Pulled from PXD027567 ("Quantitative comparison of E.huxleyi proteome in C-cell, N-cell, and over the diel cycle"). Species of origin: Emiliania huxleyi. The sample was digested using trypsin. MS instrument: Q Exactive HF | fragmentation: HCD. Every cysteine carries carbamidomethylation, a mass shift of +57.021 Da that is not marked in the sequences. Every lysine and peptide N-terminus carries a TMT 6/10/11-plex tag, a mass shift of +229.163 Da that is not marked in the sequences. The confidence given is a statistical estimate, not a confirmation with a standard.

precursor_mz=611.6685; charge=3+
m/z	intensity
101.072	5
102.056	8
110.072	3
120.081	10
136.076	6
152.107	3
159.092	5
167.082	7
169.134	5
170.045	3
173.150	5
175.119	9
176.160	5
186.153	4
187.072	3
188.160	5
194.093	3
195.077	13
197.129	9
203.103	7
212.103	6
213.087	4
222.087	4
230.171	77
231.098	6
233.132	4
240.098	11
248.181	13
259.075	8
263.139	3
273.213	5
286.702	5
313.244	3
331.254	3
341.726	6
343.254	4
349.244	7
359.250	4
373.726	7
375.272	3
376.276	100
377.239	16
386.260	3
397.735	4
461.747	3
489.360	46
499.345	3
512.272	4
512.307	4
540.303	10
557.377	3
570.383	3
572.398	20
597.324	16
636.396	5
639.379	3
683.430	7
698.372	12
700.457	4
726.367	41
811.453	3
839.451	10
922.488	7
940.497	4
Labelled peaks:
376.276	y1
230.171	tag ion
489.360	y2
726.367	b4
572.398	y3-64
597.324	b3
377.239	b1
698.372	a4
540.303	b2
120.081	F immonium
839.451	b5
102.056	E immonium
922.488	b6-18
203.103	int. TE-28
349.244	a1
136.076	Y immonium
231.098	int. TE
636.396	y3
101.072	Q immonium
213.087	int. TE-18
512.307	a2
359.250	y1-17
940.497	b6
700.457	y4-64
187.072	int. GE
811.453	a5
Sequence: FYGELTEQM(ox)IK
ID confidence: 0.99
Modified residues: oxidation on M9 | Chemical formula: C78[13C]8H135N15[15N]2O24S | Mass error: +2.2 ppm | Share of listed intensity explained: 69% | Bonds covered: 9 of 10 | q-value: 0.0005 | Source protein: Phosphoribulokinase, chloroplastic (EMIHUDRAFT_432636, R1E1E6) | Protein's organism: Emiliania huxleyi | Observed mass: 1831.984 Da